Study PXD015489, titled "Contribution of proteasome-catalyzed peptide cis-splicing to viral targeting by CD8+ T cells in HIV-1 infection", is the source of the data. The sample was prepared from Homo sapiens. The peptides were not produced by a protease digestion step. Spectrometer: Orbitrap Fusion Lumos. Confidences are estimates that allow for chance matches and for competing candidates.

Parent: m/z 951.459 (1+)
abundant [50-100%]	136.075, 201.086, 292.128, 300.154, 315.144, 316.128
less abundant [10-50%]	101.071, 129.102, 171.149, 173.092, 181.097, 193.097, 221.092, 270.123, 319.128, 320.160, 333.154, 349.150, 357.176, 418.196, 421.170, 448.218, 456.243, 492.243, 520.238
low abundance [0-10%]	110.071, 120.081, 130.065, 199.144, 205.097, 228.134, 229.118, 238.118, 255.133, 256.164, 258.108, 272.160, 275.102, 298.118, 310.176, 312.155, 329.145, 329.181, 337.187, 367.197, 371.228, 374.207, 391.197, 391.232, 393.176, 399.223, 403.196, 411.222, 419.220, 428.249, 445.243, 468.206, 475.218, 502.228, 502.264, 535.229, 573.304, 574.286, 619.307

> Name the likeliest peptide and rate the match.
- AEVVGYQW, very high

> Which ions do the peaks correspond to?
* 201.086 = b2
* 300.154 = b3
* 315.144 = y2-18
* 136.075 = Imm-Y
* 349.150 = int GYQ
* 333.154 = y2
* 320.160 = int VGY
* 173.092 = a2
* 101.071 = Imm-Q
* 456.243 = b5
* 448.218 = int VGYQ
* 256.164 = int VVG
* 272.160 = a3
* 535.229 = y4-18
* 428.249 = a5
* 205.097 = y1
* 399.223 = b4
* 371.228 = a4
* 619.307 = b6